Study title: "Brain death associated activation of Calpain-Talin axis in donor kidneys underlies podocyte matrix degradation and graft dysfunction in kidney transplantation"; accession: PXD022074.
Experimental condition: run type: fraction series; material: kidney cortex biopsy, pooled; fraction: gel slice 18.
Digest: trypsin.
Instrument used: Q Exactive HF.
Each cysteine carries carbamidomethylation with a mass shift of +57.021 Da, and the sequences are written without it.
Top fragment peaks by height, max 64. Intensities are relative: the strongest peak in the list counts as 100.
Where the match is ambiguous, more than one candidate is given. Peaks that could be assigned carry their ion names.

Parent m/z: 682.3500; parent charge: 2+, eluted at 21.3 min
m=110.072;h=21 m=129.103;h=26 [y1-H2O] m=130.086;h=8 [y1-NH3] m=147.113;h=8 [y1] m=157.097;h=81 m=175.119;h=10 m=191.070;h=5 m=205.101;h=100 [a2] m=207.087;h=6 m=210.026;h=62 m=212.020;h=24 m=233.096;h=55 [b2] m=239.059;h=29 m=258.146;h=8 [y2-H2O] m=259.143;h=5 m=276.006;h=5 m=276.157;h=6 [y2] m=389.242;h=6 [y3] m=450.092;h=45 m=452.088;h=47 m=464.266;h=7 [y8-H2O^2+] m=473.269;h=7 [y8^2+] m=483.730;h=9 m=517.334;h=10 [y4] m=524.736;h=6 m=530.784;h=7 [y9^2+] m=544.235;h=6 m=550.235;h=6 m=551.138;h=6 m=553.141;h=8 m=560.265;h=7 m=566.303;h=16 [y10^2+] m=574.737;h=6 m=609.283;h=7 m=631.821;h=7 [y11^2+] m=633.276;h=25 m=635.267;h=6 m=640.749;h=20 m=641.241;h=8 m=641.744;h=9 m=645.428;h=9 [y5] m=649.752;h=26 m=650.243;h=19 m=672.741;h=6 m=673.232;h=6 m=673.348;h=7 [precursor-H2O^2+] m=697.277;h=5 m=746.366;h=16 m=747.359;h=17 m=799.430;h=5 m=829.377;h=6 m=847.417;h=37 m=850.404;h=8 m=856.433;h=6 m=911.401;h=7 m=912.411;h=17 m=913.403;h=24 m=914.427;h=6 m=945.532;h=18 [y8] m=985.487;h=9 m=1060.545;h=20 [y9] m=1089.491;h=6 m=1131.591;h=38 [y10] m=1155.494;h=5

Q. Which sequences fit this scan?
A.
#1 TMADGNEKKLEK, 99%

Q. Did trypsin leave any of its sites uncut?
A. 2 skipped, after K8 and K9.

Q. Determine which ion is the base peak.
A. m/z 205.101 corresponds to a2, i.e. the first 2 residues (TM), charge 1+, minus CO.

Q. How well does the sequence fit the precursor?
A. Calculated m/z: 682.3479; error: +3.0 ppm.

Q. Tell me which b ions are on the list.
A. b2.